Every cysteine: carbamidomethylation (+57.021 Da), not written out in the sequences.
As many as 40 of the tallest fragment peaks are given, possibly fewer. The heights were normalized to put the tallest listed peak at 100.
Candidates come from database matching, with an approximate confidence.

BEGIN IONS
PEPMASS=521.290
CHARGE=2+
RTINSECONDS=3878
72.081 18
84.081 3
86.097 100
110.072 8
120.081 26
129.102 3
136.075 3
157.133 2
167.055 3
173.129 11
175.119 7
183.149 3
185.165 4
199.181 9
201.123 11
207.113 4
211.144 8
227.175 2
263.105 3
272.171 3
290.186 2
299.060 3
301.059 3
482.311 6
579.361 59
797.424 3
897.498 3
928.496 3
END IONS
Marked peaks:
  175.119 y1
  272.171 y2
  482.311 y4
  579.361 y5
  290.186 y5²⁺
  928.496 y8
  201.123 b2
  173.129 a2
  183.149 int(PL-CO)
  211.144 int(PL)
  263.105 int(FD)
  86.097 immonium L/I
  120.081 immonium F
Peptide candidates: {"ISFDPPLPR": "99%"}
Calculated monoisotopic mass: 1040.5655 Da
Bond coverage: 6 of 8
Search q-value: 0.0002
Precursor neutral mass: 1040.565 Da
Stretches of unproven order: F3-D4, P6-L7

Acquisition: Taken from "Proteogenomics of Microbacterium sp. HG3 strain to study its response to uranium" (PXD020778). In terms of species, the sample is from Microbacterium sp. Recorded for this sample: strain: HG3. Digestion of the proteins employed trypsin. The mass spectrometer was Q Exactive HF.